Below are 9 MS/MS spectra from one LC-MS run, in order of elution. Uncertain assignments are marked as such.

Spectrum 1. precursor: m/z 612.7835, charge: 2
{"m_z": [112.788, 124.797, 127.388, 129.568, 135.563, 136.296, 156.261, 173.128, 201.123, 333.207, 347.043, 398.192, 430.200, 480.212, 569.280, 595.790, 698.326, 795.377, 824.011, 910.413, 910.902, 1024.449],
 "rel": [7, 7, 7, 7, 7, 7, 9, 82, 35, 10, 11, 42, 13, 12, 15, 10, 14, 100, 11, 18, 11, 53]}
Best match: TVNDPEEAGHR (confident, 99%)
Monoisotopic mass: 1223.5531 Da | Intensity explained: 76% | From protein: Nucleolar protein 56 (NOP56, O00567) | Organism: Homo sapiens
Annotation:
569.280,y5
698.326,y6
795.377,y7
398.192,y7 2+
910.413,y8
1024.449,y9
201.123,b2
430.200,b4
173.128,a2

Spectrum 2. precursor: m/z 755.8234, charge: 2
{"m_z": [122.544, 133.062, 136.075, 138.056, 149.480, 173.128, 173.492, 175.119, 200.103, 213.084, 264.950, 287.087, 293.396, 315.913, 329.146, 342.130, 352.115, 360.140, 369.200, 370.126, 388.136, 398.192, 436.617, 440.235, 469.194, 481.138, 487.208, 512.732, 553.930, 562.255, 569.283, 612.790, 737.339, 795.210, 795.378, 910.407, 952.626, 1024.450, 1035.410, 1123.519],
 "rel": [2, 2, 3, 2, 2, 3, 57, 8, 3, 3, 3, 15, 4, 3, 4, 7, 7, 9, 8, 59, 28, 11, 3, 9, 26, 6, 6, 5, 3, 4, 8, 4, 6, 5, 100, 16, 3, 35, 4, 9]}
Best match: [Formyl]-EETVNDPEEAGHR (probable, 85%)
Monoisotopic mass: 1509.6332 Da | Intensity explained: 75% | From protein: Nucleolar protein 56 (NOP56, O00567) | Organism: Homo sapiens
Annotation:
175.119,y1
369.200,y3
440.235,y4
569.283,y5
795.378,y7
398.192,y7 2+
910.407,y8
1024.450,y9
512.732,y9 2+
1123.519,y10
562.255,y10 2+
612.790,y11 2+
287.087,b2
388.136,b3
487.208,b4
370.126,b3-H2O
469.194,b4-H2O
360.140,a3
329.146,int. VND
342.130,int. DPE

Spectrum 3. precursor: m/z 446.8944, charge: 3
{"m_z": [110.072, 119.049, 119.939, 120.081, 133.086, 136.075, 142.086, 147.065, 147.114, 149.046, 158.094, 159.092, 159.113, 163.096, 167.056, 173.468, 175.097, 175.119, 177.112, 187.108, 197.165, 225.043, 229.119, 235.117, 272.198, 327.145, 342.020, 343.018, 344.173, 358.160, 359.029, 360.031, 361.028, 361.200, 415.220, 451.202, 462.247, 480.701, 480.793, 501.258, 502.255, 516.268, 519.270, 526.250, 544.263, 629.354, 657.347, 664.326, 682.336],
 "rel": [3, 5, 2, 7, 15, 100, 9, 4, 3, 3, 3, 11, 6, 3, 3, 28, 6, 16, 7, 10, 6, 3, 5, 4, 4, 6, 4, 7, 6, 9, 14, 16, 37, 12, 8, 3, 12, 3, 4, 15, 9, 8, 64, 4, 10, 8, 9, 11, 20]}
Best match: K[Carboxymethyl]LDELYGTWR (likely, 75%)
Annotation:
175.119,y1
361.200,y2
462.247,y3
519.270,y4
682.336,y5
415.220,b3
544.263,b4
657.347,b5
158.094,y1-NH3
344.173,y2-NH3
501.258,y4-H2O
664.326,y5-H2O
142.086,b2-NH3 2+
526.250,b4-H2O
159.113,a1
272.198,a2
516.268,a4
629.354,a5
229.119,int. LD
358.160,int. LDE
136.075,Y immonium
159.092,W immonium

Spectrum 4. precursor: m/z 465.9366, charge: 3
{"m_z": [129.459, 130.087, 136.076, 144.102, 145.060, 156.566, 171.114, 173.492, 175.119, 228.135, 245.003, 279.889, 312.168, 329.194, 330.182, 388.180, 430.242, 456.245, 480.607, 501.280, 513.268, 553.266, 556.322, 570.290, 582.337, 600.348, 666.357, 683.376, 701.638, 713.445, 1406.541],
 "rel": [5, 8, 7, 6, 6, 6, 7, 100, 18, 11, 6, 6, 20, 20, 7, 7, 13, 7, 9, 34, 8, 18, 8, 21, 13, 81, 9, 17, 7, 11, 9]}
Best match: LGN[Deamidated]GINIIVATPGR (probable, 95%)
Monoisotopic mass: 1394.7882 Da | Intensity explained: 55% | From protein: ATP-dependent RNA helicase DDX18 (DDX18, Q9NVP1) | Organism: Homo sapiens
Annotation:
175.119,y1
329.194,y3
430.242,y4
501.280,y5
600.348,y6
171.114,b2
456.245,b5
570.290,b6
683.376,b7
312.168,y3-NH3
582.337,y6-H2O
553.266,b6-NH3
228.135,int. IN

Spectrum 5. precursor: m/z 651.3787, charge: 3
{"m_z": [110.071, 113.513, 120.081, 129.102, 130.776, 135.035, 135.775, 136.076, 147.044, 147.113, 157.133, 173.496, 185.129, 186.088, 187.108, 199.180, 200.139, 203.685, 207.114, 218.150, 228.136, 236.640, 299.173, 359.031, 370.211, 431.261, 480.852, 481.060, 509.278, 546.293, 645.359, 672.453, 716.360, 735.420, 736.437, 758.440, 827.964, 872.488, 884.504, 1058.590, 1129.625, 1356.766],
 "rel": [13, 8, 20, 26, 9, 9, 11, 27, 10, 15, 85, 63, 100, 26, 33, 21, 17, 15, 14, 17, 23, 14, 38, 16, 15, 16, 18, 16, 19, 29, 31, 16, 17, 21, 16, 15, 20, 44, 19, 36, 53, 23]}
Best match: LALGQINIAK[Carboxymethyl]NLVDNVAK (likely, 75%)
Annotation:
147.113,y1
218.150,y2
431.261,y4
546.293,y5
645.359,y6
758.440,y7
872.488,y8
1058.590,y9
1129.625,y10
1356.766,y12
735.420,y13 2+
827.964,y15 2+
884.504,y16 2+
185.129,b2
129.102,y1-H2O
200.139,y2-H2O
157.133,a2
186.088,int. GQ
228.136,int. IN
299.173,int. LGQ
370.211,int. ALGQ

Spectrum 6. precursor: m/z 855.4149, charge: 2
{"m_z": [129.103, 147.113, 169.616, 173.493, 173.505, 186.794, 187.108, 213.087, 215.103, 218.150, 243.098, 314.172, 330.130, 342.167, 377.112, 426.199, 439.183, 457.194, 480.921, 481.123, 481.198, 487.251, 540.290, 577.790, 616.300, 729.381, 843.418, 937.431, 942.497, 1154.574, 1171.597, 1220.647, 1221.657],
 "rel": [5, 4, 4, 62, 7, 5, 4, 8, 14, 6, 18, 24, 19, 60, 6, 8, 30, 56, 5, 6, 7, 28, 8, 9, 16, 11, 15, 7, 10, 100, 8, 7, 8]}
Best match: [Formyl]-VDVDVPDVNIEGPDAK (probable, 85%)
Monoisotopic mass: 1708.8156 Da | Intensity explained: 75% | From protein: Neuroblast differentiation-associated protein AHNAK (AHNAK, Q09666) | Organism: Homo sapiens
Annotation:
147.113,y1
218.150,y2
487.251,y5
616.300,y6
729.381,y7
843.418,y8
942.497,y9
1154.574,y11
577.790,y11 2+
243.098,b2
342.167,b3
457.194,b4
129.103,y1-H2O
439.183,b4-H2O
215.103,a2
314.172,a3
213.087,int. PD
330.130,int. DVD
426.199,int. PDVN

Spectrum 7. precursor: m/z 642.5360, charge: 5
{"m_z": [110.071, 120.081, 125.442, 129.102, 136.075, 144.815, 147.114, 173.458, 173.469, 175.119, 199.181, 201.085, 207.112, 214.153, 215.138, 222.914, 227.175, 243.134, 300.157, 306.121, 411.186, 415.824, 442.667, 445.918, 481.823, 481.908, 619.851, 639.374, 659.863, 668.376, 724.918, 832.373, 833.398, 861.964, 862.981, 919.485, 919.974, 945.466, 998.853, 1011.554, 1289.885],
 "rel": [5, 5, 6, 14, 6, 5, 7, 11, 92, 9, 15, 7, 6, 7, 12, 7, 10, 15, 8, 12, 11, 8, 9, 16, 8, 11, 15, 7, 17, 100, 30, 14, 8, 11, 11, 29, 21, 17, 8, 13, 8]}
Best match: KDGNASGTTLLEALDC[Carboxymethyl]ILPPTRPTDK[Carboxymethyl]PLR (unlikely, 35%)
Annotation:
175.119,y1
619.851,y10 2+
668.376,y11 2+
445.918,y11 3+
724.918,y12 2+
861.964,y14 2+
919.485,y15 2+
1011.554,y17 2+
832.373,b9
945.466,b10
659.863,y11-NH3 2+
199.181,int. LL-CO
215.138,int. TL
227.175,int. LL
243.134,int. LE
300.157,int. ALD

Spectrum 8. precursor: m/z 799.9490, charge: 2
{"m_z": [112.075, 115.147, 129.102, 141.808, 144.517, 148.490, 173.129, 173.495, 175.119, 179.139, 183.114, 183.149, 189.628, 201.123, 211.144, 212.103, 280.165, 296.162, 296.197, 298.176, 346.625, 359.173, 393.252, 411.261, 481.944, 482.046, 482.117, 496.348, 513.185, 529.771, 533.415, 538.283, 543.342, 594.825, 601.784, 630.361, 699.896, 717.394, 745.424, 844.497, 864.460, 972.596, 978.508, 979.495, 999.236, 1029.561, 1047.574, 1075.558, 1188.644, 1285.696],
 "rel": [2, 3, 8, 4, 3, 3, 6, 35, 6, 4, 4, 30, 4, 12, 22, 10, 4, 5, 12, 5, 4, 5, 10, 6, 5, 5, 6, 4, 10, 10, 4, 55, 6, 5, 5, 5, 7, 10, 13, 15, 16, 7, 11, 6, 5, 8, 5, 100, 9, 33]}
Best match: ISLPLPNFSS[Formyl]LNLR (likely, 80%)
Annotation:
175.119,y1
630.361,y5
717.394,y6
864.460,y7
978.508,y8
1075.558,y9
538.283,y9 2+
1188.644,y10
594.825,y10 2+
1285.696,y11
699.896,y12 2+
201.123,b2
411.261,b4
529.771,y9-NH3 2+
183.114,b2-H2O
296.197,b3-H2O
393.252,b4-H2O
173.129,a2
183.149,int. LP-CO
211.144,int. LP
212.103,int. PN
280.165,int. SLP-H2O
298.176,int. SLP
359.173,int. PNF

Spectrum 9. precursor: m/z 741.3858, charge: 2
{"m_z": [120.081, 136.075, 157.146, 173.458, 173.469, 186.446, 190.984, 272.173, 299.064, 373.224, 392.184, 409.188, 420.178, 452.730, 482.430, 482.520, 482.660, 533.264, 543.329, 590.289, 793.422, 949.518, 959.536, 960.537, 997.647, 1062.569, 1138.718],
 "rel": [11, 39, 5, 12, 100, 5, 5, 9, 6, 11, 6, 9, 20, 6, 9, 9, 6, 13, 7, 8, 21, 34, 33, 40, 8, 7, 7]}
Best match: [Formyl]-LDYLGVSYGLTPR (probable, 90%)
Monoisotopic mass: 1480.7562 Da | Intensity explained: 38% | From protein: RNA cytidine acetyltransferase (NAT10, Q9H0A0) | Organism: Homo sapiens
Annotation:
272.173,y2
373.224,y3
543.329,y5
793.422,y7
949.518,y9
420.178,b3
533.264,b4
590.289,b5
392.184,a3
136.075,Y immonium

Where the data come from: The sample was sourced from Homo sapiens. BioID proximity labelling in immortalized human podocytes with BirA-tagged RhoA, Rac1 and Cdc42 baits. Baits cover wild-type, nucleotide-free and constitutively active forms to map interactors of each nucleotide state. The sample: material: immortalized podocytes, streptavidin pulldown. Digested with trypsin. These spectra were measured on Orbitrap Fusion.